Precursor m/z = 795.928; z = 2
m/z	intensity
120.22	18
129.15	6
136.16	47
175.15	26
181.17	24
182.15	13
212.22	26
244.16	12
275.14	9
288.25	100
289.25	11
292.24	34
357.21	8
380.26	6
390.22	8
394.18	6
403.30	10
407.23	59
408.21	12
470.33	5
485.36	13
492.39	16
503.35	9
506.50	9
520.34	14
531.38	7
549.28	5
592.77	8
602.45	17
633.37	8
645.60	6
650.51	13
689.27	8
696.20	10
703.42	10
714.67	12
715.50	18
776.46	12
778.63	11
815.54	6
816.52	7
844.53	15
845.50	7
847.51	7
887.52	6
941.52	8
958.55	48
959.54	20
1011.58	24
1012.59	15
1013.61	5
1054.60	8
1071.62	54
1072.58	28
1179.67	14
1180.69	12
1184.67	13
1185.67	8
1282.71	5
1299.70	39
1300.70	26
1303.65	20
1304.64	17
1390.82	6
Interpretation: YQDILNEIAKDIR (confident, 99%)
PTMs: none
Explained intensity: 64%
Bonds covered: 12 of 12
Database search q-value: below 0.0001
Organism: Homo sapiens
Observed mass: 1589.841 Da
Order not fixed by the main ion series: none
What each peak is: y1 175.15, y2 288.25, y3 403.30, y4 531.38, y5 602.45, y6 715.50, y7 844.53, y8 958.55, y9 1071.62, y10 1184.67, y10^2 592.77, y11 1299.70, y11^2 650.51, y12^2 714.67, b2 292.24, b3 407.23, b4 520.34, b5 633.37, b11 1303.65, y8-NH3 941.52, y9-NH3 1054.60, y11-NH3 1282.71, b2-NH3 275.14, b3-NH3 390.22, b4-NH3 503.35, b3 isotope 408.21, y7 isotope 845.50, y8 isotope 959.54, y9 isotope 1072.58, y10 isotope 1185.67, y11 isotope 1300.70, b11 isotope 1304.64

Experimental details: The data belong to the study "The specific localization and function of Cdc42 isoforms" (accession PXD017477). Material from Homo sapiens was analysed. Sample details: strain: HEK; material: cell lysate; extract: GFP-Trap immunoprecipitation, on-bead trypsin/LysC digest; time: 2 days after transfection. Cleaved with trypsin. Instrument: Orbitrap Fusion; fragmentation: HCD. Fragment masses are of low resolution, good to about 0.5 m/z.